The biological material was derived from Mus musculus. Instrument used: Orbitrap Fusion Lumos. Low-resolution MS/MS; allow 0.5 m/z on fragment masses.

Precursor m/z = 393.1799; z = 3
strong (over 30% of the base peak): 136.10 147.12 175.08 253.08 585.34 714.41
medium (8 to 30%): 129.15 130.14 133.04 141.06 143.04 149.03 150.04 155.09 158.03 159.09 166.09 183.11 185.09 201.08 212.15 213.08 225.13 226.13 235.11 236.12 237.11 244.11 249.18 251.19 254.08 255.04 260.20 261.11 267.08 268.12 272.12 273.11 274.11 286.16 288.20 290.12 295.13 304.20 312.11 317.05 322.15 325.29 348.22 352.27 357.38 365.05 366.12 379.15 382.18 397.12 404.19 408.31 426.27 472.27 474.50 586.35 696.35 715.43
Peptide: LDHELS[Phospho]LDR
How sure: confident
Formula: C46H77N14O20P | Precursor error: +0.2 ppm | Cleavages seen: 3 of 8 | Protein match: DmX-like protein 2 (Dmxl2, Q8BPN8) | Observed mass: 1176.518 Da | Residues whose order the peaks leave open: L1-H3, E4-L7
Fragment annotation: 175.08 -> y1; 201.08 -> a2; 290.12 -> y2; 366.12 -> b3; 585.34 -> y5-H3PO4